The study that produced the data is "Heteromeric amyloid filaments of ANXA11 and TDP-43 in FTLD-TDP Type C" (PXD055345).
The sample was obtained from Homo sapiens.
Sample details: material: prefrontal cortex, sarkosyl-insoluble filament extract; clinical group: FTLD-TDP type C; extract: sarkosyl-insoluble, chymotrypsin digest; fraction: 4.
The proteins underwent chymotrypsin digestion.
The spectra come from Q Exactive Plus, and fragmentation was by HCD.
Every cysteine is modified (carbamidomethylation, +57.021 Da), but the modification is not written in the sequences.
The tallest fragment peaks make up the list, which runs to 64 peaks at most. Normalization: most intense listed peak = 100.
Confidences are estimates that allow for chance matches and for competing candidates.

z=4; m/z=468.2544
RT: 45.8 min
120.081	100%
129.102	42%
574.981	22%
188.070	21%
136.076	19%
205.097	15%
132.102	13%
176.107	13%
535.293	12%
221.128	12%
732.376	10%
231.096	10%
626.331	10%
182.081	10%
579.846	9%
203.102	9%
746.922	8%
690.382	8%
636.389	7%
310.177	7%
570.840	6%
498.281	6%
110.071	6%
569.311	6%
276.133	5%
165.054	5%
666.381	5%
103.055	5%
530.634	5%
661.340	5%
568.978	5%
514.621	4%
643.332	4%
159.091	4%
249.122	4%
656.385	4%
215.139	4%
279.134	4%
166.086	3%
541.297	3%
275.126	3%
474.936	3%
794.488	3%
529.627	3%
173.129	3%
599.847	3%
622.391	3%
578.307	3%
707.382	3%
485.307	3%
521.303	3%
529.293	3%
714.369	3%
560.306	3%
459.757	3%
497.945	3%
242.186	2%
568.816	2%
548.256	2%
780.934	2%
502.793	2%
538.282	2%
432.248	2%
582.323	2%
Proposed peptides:
#1 FTELKDDQVKKIDKY | confident, 99%
Modifications: none | Calculated mass: 1868.9884 Da | Intensity explained: 48% | Bond coverage: 10 of 14 | Organism: Homo sapiens | Observed mass: 1868.988 Da
Assignments:
immonium F: 120.081
y14^3: 574.981
immonium Y: 136.076
a2: 221.128
int(TE): 231.096
y10^2: 626.331
y1: 182.081
int(TE-CO): 203.102
y12^2: 746.922
y11^2: 690.382
y2: 310.177
y12^3: 498.281
y5: 666.381
b2: 249.122
y13^3: 541.297
int(KKID): 485.307
y9-NH3^2: 560.306
int(LK): 242.186
y9^2: 568.816
y8-NH3^2: 502.793
y4: 538.282